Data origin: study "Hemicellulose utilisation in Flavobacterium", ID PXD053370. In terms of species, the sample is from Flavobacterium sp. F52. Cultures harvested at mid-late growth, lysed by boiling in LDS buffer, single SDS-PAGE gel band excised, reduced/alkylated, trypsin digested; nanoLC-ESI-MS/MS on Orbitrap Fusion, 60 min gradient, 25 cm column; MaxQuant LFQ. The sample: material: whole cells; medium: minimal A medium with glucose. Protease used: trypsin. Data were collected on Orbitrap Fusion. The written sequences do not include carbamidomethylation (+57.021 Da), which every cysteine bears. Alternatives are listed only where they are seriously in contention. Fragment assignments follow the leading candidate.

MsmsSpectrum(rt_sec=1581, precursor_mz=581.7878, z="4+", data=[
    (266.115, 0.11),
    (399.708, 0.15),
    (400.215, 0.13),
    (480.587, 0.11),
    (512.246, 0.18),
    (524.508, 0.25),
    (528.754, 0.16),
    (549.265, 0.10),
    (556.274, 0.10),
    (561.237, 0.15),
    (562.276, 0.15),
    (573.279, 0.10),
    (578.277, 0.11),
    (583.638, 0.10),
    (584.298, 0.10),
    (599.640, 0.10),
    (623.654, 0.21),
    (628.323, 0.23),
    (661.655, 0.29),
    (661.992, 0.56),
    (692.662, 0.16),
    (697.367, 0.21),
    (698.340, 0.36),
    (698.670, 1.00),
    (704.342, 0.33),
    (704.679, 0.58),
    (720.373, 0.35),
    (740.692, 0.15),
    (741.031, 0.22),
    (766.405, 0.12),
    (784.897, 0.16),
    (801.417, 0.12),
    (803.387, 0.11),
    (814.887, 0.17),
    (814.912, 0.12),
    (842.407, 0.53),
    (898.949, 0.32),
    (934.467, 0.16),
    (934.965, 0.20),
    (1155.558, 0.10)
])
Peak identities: 512.246 -> y4, 697.367 -> y6, 399.708 -> y7(2+), 528.754 -> y9(2+), 1155.558 -> y10, 578.277 -> y10(2+), 720.373 -> y13(2+), 480.587 -> y13(3+), 784.897 -> y14(2+), 842.407 -> y15(2+), 898.949 -> y16(2+), 599.640 -> y16(3+), 934.467 -> y17(2+), 661.655 -> y18(3+), 704.342 -> y19(3+), 661.992 -> y18(3+) isotope, 704.679 -> y19(3+) isotope, 934.965 -> y17(2+) isotope
Peptide: NVQDAIDEGKVVEETGKYSSR (0.99)
Formula: C97H158N28O38 | Monoisotopic mass: 2323.1292 Da | Mass error: -3.0 ppm | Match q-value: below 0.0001 | Protein: Sulfate adenylyltransferase subunit 2 (cysD, A0A1G5AV49) | Position in protein: 89-109 | Residues the ladder does not order: N1-V2, G9-V11, G16-K17, Y18-R21